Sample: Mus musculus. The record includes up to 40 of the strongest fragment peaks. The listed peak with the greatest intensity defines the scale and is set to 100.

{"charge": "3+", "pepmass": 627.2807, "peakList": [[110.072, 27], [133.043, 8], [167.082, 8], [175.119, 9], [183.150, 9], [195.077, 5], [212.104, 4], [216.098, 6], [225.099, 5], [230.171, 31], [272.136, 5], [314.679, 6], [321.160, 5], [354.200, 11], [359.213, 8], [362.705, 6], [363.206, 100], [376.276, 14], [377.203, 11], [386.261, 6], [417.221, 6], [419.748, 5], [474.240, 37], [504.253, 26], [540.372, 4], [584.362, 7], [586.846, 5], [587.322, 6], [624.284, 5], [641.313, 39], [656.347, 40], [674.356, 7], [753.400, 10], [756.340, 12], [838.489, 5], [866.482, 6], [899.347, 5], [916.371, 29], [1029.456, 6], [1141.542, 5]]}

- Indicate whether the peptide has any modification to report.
  Reportable modification: yes; a TMT 6/10/11-plex tag on the N-terminus, phosphorylation on S4 and carbamidomethylation on C7.

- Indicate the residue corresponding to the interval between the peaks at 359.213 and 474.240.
  The interval measures 115.027 and matches aspartate (D), residue mass 115.027.

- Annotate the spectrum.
  immonium H = 110.07 | immonium C(cam) = 133.04 | y1 = 175.12 | int. SQ = 216.10 | int. HS = 225.10 | intact tag = 230.17 | y2-17 = 272.14 | y5^2+ = 321.16 | b1 = 359.21 | y3 = 417.22 | b2 = 474.24 | y4 = 504.25 | b3 = 587.32 | y5-17 = 624.28 | y5 = 641.31 | b4-98 = 656.35 | b5-98 = 753.40 | y6 = 756.34 | b6-98 = 866.48 | y7-17 = 899.35 | y7 = 916.37 | y8 = 1029.46 | b8-98 = 1141.54

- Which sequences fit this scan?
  {"(tmt)-EDLS(ph)PIC(cam)DHSQNR": "99%"}

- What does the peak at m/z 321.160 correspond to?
  Identity of m/z 321.160: y5^2+ - the last 5 residues (HSQNR), charge 2+.

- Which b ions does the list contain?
  b1, b2 and b3.